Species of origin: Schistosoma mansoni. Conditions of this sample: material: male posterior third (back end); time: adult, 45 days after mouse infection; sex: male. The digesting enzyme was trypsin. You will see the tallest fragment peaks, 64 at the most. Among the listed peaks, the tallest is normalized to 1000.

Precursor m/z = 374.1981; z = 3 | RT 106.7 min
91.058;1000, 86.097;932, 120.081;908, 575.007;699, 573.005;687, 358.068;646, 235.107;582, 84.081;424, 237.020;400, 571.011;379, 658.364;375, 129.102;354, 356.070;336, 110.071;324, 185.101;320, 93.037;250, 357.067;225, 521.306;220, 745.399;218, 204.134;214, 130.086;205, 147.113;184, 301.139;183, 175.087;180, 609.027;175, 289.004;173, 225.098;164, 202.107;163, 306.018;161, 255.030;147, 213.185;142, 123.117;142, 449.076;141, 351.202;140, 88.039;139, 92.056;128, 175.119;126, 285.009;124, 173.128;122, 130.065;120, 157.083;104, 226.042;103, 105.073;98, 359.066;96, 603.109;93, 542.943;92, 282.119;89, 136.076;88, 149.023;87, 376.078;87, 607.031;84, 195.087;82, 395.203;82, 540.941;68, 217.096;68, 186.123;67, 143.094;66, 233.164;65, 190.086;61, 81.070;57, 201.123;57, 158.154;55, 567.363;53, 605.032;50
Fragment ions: y1 +K 147.113, y2 +G 204.134, y3 +F 351.202, y5 +GL 521.306, y6 +H 658.364, y7 +S 745.399, y1-H2O 129.102, y1-NH3 130.086, y2-H2O 186.123, a1 88.039, a2 235.107, internal SHG 282.119, internal LSHG 395.203, immonium K-NH3 84.081, immonium L/I 86.097, immonium H 110.071, immonium F 120.081
Peptide: DFLSHGLFGK (high)
Modifications: none | Elemental formula: C53H77N13O14 | Calculated monoisotopic mass: 1119.5713 Da | Precursor mass error: +1.0 ppm | Bond coverage: 6 of 9 | Protein match: Signal peptide peptidase (A0A5K4FCU6) | Observed mass: 1119.572 Da